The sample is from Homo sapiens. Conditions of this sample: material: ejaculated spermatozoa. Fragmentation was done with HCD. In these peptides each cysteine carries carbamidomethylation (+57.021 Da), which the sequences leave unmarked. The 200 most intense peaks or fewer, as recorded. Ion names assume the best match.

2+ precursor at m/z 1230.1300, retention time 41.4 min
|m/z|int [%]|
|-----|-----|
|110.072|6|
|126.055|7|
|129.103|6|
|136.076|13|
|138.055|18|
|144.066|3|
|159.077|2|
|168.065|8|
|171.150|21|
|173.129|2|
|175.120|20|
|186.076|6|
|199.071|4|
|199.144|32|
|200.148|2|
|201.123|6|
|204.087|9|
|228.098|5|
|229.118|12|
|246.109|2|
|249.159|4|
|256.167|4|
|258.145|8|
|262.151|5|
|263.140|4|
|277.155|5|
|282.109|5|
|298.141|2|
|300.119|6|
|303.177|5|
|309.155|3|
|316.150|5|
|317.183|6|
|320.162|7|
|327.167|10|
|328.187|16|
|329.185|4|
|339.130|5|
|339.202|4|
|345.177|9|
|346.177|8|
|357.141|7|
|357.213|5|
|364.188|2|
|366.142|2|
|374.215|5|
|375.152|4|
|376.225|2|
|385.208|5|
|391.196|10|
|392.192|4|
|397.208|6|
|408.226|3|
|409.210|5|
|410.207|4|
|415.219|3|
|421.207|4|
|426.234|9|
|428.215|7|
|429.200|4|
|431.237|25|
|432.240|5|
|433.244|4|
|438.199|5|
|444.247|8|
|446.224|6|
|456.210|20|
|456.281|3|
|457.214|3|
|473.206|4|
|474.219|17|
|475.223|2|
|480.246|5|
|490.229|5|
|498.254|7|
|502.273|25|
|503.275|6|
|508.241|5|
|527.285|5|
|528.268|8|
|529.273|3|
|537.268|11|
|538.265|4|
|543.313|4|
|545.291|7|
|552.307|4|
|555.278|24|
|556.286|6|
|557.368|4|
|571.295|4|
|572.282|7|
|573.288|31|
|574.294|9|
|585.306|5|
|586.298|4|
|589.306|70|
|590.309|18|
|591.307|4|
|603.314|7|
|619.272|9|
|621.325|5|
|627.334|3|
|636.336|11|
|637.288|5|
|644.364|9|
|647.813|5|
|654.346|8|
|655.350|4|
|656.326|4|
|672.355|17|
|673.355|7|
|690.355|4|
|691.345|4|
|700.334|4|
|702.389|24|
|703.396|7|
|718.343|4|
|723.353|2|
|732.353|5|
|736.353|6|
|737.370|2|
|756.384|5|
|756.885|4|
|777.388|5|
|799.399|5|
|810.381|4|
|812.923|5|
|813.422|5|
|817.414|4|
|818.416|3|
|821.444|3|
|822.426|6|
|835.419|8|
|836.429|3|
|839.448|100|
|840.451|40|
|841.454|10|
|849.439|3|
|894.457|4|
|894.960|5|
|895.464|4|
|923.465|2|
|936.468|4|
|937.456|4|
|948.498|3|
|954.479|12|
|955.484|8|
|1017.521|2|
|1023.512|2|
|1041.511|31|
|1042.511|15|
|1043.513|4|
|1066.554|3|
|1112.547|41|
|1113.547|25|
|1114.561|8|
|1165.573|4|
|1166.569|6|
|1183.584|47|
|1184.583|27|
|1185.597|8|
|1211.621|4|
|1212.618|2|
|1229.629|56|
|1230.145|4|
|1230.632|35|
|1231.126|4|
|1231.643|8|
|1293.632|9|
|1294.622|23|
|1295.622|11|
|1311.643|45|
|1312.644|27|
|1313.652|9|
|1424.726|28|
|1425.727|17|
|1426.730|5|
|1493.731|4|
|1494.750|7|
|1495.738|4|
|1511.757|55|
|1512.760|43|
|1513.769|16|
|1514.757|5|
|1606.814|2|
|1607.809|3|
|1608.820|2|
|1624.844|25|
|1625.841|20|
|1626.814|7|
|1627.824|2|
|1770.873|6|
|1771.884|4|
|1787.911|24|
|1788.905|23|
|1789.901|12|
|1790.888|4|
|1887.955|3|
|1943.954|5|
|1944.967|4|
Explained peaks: 110.072 is imm(H) | 136.076 is imm(Y) | 159.077 is internal TG | 171.150 is a2 | 173.129 is internal LS-CO | 175.120 is y1 | 199.144 is b2 | 200.148 is b2 isotope | 201.123 is internal LS | 228.098 is internal STG-H2O | 229.118 is internal VE | 246.109 is internal STG | 249.159 is internal YL-CO | 258.145 is internal TGV | 263.140 is internal VY | 277.155 is internal YL | 298.141 is internal VES-H2O | 303.177 is y2 | 316.150 is internal VES | 320.162 is internal GVY | 328.187 is b3 | 329.185 is internal SIQ | 345.177 is internal STGV | 346.177 is internal YLS-H2O | 364.188 is internal YLS | 374.215 is y3 | 375.152 is internal ESTG | 376.225 is internal VYL | 397.208 is b4-H2O | 415.219 is b4 | 421.207 is internal TGVY | 431.237 is y4 | 432.240 is y4 isotope | 433.244 is internal GVYL | 498.254 is b5-H2O | 502.273 is y5 | 503.275 is y5 isotope | 545.291 is a6 | 555.278 is b6-H2O | 556.286 is b6-H2O isotope | 571.295 is y6-H2O | 572.282 is y6-NH3 | 573.288 is b6 | 574.294 is b6 isotope | 589.306 is y6 | 590.309 is y6 isotope | 591.307 is y6 2nd isotope | 644.364 is a7 | 647.813 is y13-NH3++ | 654.346 is b7-H2O | 655.350 is b7-H2O isotope | 656.326 is y13++ | 672.355 is b7 | 673.355 is b7 isotope | 702.389 is y7 | 703.396 is y7 isotope | 756.384 is y15++ | 756.885 is y15++ isotope | 812.923 is y16++ | 813.422 is y16++ isotope | 817.414 is b8-H2O | 818.416 is b8-H2O isotope | 821.444 is y8-H2O | 822.426 is y8-NH3 | 835.419 is b8 | 836.429 is b8 isotope | 839.448 is y8 | 840.451 is y8 isotope | 841.454 is y8 2nd isotope | 894.457 is y17++ | 894.960 is y17++ isotope | 895.464 is y17++ 2nd isotope | 936.468 is y9-H2O | 937.456 is y9-NH3 | 948.498 is b9 | 954.479 is y9 | 955.484 is y9 isotope | 1017.521 is b10-H2O | 1041.511 is y10 | 1042.511 is y10 isotope | 1043.513 is y10 2nd isotope | 1112.547 is y11 | 1113.547 is y11 isotope | 1165.573 is y12-H2O | 1183.584 is y12 | 1184.583 is y12 isotope | 1293.632 is y13-H2O | 1294.622 is y13-NH3 | 1295.622 is y13-NH3 isotope | 1311.643 is y13 | 1312.644 is y13 isotope | 1313.652 is y13 2nd isotope | 1424.726 is y14 | 1425.727 is y14 isotope | 1426.730 is y14 2nd isotope | 1511.757 is y15 | 1512.760 is y15 isotope | 1513.769 is y15 2nd isotope | 1607.809 is y16-NH3 | 1608.820 is y16-NH3 isotope | 1624.844 is y16 | 1625.841 is y16 isotope | 1770.873 is y17-NH3 | 1771.884 is y17-NH3 isotope | 1787.911 is y17 | 1788.905 is y17 isotope | 1789.901 is y17 2nd isotope
Rank 1: VVESTGVYLSIQAASDHISAGAQR [0.99]
Modifications: none
Monoisotopic mass: 2458.2452 Da
Matched intensity: 70%
Bond coverage: 21 of 23
Taxon: Homo sapiens
Observed mass: 2458.245 Da
Stretches of unproven order: T5-G6